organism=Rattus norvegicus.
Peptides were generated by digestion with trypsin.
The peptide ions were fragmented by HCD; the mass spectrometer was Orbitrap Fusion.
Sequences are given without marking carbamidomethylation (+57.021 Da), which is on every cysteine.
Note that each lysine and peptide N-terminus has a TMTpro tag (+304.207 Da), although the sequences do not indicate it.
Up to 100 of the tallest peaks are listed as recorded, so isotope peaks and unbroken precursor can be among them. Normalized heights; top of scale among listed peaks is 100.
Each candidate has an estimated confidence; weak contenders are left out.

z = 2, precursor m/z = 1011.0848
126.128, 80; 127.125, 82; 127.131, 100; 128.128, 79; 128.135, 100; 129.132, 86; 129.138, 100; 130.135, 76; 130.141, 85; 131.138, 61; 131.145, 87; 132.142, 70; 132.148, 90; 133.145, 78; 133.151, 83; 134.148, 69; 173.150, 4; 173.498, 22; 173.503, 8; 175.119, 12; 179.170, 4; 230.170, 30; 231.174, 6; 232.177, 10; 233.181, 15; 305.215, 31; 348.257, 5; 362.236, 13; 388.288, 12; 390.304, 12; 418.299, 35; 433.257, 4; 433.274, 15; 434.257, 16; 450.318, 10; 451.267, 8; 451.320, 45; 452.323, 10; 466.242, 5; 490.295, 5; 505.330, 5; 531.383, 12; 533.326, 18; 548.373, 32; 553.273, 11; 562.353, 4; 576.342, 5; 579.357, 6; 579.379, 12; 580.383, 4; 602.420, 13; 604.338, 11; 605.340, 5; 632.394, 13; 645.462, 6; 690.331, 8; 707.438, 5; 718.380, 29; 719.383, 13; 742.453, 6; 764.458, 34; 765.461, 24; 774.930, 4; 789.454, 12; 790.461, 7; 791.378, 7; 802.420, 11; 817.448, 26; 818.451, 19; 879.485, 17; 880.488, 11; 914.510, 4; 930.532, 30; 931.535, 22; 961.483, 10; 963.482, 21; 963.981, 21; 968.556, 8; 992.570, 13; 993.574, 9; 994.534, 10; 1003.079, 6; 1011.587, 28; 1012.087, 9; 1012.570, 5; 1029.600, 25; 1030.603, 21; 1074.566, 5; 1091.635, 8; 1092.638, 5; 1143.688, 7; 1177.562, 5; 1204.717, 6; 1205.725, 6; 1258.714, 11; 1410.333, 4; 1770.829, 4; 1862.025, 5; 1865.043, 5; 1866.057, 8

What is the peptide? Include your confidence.
GAGNNVLVIDGQQK (very high, 99%)

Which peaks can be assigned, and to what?
  126.128 reporter
  127.125 reporter
  127.131 reporter
  128.128 reporter
  128.135 reporter
  129.132 reporter
  129.138 reporter
  130.135 reporter
  130.141 reporter
  131.138 reporter
  131.145 reporter
  132.142 reporter
  132.148 reporter
  133.145 reporter
  133.151 reporter
  134.148 reporter
  305.215 whole tag
  362.236 b1
  433.274 b2
  451.320 y1
  452.323 y1 M+1
  490.295 b3
  562.353 y2-NH3
  576.342 a4
  579.379 y2
  580.383 y2 M+1
  604.338 b4
  605.340 b4 M+1
  707.438 y3
  718.380 b5
  719.383 b5 M+1
  764.458 y4
  765.461 y4 M+1
  789.454 a6
  790.461 a6 M+1
  817.448 b6
  818.451 b6 M+1
  879.485 y5
  880.488 y5 M+1
  930.532 b7
  931.535 b7 M+1
  992.570 y6
  993.574 y6 M+1
  1029.600 b8
  1030.603 b8 M+1
  1091.635 y7
  1092.638 y7 M+1
  1204.717 y8
  1205.725 y8 M+1

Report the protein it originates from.
Zinc finger MYM-type containing 2 (Zmym2, A0ABK0L8Q0), residues 523 to 536; it is shared, with other genes numbering 1.

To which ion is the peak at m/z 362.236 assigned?
The m/z 362.236 peak is b1, meaning the first residue (G), charge 1+.